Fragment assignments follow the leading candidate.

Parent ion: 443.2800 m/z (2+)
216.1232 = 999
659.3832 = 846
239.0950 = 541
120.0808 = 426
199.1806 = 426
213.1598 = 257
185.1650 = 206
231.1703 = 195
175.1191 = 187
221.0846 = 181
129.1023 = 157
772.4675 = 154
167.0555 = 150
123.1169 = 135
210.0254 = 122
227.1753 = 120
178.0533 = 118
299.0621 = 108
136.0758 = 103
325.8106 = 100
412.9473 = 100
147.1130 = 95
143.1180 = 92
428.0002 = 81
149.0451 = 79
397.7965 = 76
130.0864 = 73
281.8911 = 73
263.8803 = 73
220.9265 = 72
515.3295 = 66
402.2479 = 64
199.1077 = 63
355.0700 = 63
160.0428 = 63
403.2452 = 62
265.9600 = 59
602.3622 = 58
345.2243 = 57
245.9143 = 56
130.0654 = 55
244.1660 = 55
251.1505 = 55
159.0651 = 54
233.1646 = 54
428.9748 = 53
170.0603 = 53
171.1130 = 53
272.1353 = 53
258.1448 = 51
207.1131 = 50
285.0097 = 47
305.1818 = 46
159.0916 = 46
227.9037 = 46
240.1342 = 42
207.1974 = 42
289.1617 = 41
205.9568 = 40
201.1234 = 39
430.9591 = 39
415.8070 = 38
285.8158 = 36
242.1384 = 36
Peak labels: 175.1191 = y1+, 199.1806 = a2+, 227.1753 = b2+, 240.1342 = internal LGS-H2O, 258.1448 = internal LGS, 272.1353 = y2-NH3+, 289.1617 = y2+, 402.2479 = y3+, 515.3295 = y4+, 602.3622 = y5+, 659.3832 = y6+, 772.4675 = y7+
Candidate: LLGSLLNR (confidence 0.99)
Molecular formula: C39H72N12O11
Monoisotopic mass: 884.5444 Da
Backbone bonds with an ion: 7 of 7
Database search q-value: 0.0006
Species: Homo sapiens
Observed mass: 884.545 Da
Peptide ends: one end was not made by the enzyme
Order not fixed by the main ion series: none

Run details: Species: Homo sapiens. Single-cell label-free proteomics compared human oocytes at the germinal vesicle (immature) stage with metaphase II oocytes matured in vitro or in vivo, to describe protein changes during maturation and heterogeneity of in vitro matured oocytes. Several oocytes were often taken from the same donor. Single oocytes lysed in RapiGest, reduced with DTT, alkylated with iodoacetamide, digested with trypsin, desalted on StageTips; label-free LC-MS/MS on a Q Exactive HF. Conditions of this sample: material: oocyte (single cell); time: metaphase II; treatment: in vivo maturation. The enzyme used for digestion was trypsin. The peptide ions were fragmented by HCD; the mass spectrometer was Q Exactive HF.